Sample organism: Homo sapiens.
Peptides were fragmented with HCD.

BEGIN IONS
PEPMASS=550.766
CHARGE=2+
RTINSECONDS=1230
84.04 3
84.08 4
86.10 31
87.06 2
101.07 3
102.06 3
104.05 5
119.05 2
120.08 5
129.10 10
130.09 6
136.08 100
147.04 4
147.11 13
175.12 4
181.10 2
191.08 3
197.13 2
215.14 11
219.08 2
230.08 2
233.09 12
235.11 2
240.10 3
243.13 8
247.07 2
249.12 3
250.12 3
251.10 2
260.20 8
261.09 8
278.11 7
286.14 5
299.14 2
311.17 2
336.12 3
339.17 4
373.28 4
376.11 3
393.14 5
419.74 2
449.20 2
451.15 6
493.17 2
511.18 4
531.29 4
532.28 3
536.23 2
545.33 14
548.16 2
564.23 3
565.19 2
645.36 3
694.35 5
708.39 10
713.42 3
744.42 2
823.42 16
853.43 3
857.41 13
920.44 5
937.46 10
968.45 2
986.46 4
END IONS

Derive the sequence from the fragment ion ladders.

The 2+ precursor at m/z 550.766 corresponds to a neutral mass of 1099.517 Da.

We read the y series from the C-terminus, starting from water plus a proton (19.018):
y1 147.11: +128.09 = K
y2 260.20: +113.09 = L/I
y3 373.28: +113.08 = L/I
y5 545.33: +172.05 = a mass that would fit D + G
y6 708.39: +163.06 = Y
y7 823.42: +115.03 = D
y8 937.46: +114.04 = N
MH+ minus the last y ion: 163.06 = Y

We read the b series from the N-terminus, starting from a proton (1.007):
b2 278.11: +277.10 = a mass that would fit N + Y
b3 393.14: +115.03 = D

Partial sequence: YNDY{172.05}LLK. L is written for L/I.

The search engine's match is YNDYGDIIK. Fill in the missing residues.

- GD: calculated 172.048, observed 172.05
The whole peptide comes to 1099.519 Da, against 1099.517 measured.

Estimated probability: 0.99
Peak identities: 84.08 (immonium K-NH3); 86.10 (immonium L/I); 87.06 (immonium N); 129.10 (y1-H2O); 130.09 (y1-NH3); 136.08 (immonium Y); 147.11 (y1); 230.08 (internal ND); 250.12 (a2); 260.20 (y2); 261.09 (b2-NH3); 278.11 (b2); 286.14 (internal GDI); 336.12 (internal DYG); 373.28 (y3); 376.11 (b3-NH3); 393.14 (b3); 449.20 (internal YGDI); 451.15 (internal DYGD); 545.33 (y5); 708.39 (y6); 823.42 (y7); 920.44 (y8-NH3); 937.46 (y8)